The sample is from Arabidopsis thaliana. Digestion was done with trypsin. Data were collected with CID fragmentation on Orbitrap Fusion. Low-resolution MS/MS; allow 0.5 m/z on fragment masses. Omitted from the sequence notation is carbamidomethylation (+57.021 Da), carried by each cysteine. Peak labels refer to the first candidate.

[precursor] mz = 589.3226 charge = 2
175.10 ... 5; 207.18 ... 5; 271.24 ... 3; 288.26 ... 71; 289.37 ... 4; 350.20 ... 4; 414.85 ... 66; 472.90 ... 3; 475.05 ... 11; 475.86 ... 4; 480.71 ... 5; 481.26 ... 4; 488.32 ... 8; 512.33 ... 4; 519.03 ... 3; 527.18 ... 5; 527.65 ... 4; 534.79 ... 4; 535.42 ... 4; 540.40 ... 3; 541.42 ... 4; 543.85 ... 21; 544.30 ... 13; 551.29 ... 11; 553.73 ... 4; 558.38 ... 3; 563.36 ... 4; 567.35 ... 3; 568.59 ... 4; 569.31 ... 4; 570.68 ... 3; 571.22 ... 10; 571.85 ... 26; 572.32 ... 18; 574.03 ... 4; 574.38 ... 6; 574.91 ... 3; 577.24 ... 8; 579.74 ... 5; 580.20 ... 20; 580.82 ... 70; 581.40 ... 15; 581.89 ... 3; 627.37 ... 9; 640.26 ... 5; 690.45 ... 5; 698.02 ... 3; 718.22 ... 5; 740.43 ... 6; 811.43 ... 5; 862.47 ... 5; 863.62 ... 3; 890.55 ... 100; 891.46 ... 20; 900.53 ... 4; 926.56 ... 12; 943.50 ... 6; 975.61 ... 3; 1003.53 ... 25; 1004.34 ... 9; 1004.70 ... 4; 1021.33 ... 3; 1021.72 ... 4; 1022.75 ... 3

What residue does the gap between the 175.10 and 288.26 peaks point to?
The residue mass of leucine or isoleucine (L/I) is 113.08, which matches the gap of 113.16.

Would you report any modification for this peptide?
Negative.

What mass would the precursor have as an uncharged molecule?
1176.631 Da, the result of (m/z minus 1.00728) times 2.

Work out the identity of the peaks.
y1 +R = 175.10; y2 +L = 288.26; y4 +AE = 488.32; y7 2+ +AIR = 414.85; y8 +D = 943.50; b3 +SFD = 350.20; b6 +AIR = 690.45; b8 +AE = 890.55; b9 +L = 1003.53; y2-NH3 = 271.24; y5-NH3 = 627.37; y6-NH3 = 740.43; y8-NH3 = 926.56; a2 = 207.18; a8 = 862.47; precursor-H2O 2+ = 580.20; b8 13C = 891.46; b9 13C = 1004.34

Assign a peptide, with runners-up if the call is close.
SFDAIRAELR, 98%